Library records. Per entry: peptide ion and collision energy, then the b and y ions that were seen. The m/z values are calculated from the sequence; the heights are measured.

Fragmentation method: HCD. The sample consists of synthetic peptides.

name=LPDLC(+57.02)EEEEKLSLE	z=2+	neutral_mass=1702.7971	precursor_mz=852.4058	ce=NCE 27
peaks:
148.060; I=14 (y(1))
211.144; I=10 (b(2))
261.145; I=33 (y(2))
326.171; I=44 (b(3))
348.177; I=14 (y(3))
439.255; I=21 (b(4))
461.261; I=12 (y(4))
589.356; I=20 (y(5))
599.286; I=17 (b(5))
622.279; I=12 (b(10)++)
633.282; I=3 (y(10)++)
678.821; I=41 (b(11)++)
689.824; I=1 (y(11)++)
718.398; I=15 (y(6))
722.337; I=62 (b(12)++)
728.328; I=17 (b(6))
778.879; I=33 (b(13)++)
795.864; I=100 (y(13)++)
847.441; I=15 (y(7))
857.371; I=18 (b(7))
976.483; I=16 (y(8))
986.414; I=18 (b(8))
1105.526; I=17 (y(9))
1115.456; I=36 (b(9))
1243.551; I=24 (b(10))
1265.557; I=32 (y(10))
1356.635; I=21 (b(11))
1378.641; I=10 (y(11))
1443.667; I=14 (b(12))
1493.668; I=12 (y(12))
1590.720; I=3 (y(13))

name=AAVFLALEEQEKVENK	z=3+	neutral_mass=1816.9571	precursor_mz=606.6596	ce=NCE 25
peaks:
143.081; I=11 (b(2))
147.113; I=1 (y(1))
242.150; I=18 (b(3))
261.156; I=9 (y(2))
309.184; I=1 (y(5)++)
389.218; I=6 (b(4))
390.198; I=3 (y(3))
437.735; I=1 (y(7)++)
489.267; I=2 (y(4))
502.302; I=3 (b(5))
566.778; I=9 (y(9)++)
573.340; I=3 (b(6))
617.362; I=1 (y(5))
623.320; I=25 (y(10)++)
658.838; I=71 (y(11)++)
686.424; I=1 (b(7))
715.380; I=71 (y(12)++)
746.404; I=1 (y(6))
788.914; I=100 (y(13)++)
815.466; I=1 (b(8))
838.449; I=37 (y(14)++)
873.967; I=5 (y(15)++)
874.463; I=5 (y(7))
1003.505; I=4 (y(8))
1132.548; I=5 (y(9))
1245.632; I=2 (y(10))
1316.669; I=3 (y(11))

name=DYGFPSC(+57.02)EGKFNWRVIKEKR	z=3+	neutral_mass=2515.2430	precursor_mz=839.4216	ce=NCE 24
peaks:
175.119; I=4 (y(1))
279.098; I=6 (b(2))
303.214; I=9 (y(2))
336.119; I=26 (b(3))
483.187; I=8 (b(4))
614.867; I=1 (y(9)++)
780.960; I=3 (y(12)++)
845.481; I=3 (y(13)++)
925.496; I=3 (y(14)++)
969.012; I=6 (y(15)++)
1017.539; I=100 (y(16)++)
1091.073; I=3 (y(17)++)
1107.526; I=6 (b(18)++)
1119.584; I=7 (y(18)++)
1171.573; I=3 (b(19)++)

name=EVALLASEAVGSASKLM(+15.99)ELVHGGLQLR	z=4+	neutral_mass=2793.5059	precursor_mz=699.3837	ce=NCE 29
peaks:
175.119; I=16 (y(1))
229.118; I=47 (b(2))
288.203; I=3 (y(2))
300.155; I=55 (b(3))
390.727; I=35 (y(7)++)
413.239; I=21 (b(4))
440.262; I=6 (y(8)++)
496.804; I=5 (y(9)++)
526.324; I=7 (b(5))
597.361; I=3 (b(6))
604.665; I=15 (y(17)+++)
634.843; I=4 (y(11)++)
637.688; I=16 (y(18)+++)
643.389; I=38 (y(6))
661.367; I=22 (y(19)+++)
691.385; I=10 (y(12)++)
704.381; I=20 (y(20)+++)
733.391; I=60 (y(21)+++)
755.432; I=11 (y(13)++)
757.070; I=97 (y(22)+++)
780.448; I=36 (y(7))
794.765; I=53 (y(23)+++)
798.948; I=15 (y(14)++)
832.460; I=16 (y(24)+++)
834.467; I=13 (y(15)++)
836.444; I=8 (b(25)+++)
837.443; I=4 (b(17)++)
856.139; I=18 (y(25)+++)
877.983; I=23 (y(16)++)
879.516; I=15 (y(8))
906.493; I=100 (y(17)++)
956.028; I=39 (y(18)++)
991.546; I=25 (y(19)++)
1056.068; I=6 (y(20)++)
1099.583; I=16 (y(21)++)
1135.102; I=10 (y(22)++)

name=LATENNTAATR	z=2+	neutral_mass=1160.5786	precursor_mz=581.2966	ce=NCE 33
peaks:
175.119; I=26 (y(1))
185.128; I=54 (b(2))
418.241; I=37 (y(4))
489.236; I=34 (y(9)++)
519.289; I=64 (y(5))
633.331; I=53 (y(6))
744.352; I=34 (b(7))
747.374; I=100 (y(7))
876.417; I=66 (y(8))
977.465; I=84 (y(9))
1048.502; I=27 (y(10))

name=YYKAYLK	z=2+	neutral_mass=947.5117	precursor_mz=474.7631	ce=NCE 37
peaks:
147.113; I=90 (y(1))
260.197; I=60 (y(2))
311.700; I=5 (y(5)++)
327.134; I=11 (b(2))
393.231; I=11 (y(6)++)
423.260; I=59 (y(3))
455.229; I=6 (b(3))
494.297; I=100 (y(4))
526.266; I=42 (b(4))
622.392; I=100 (y(5))
689.329; I=12 (b(5))
785.456; I=49 (y(6))
802.413; I=2 (b(6))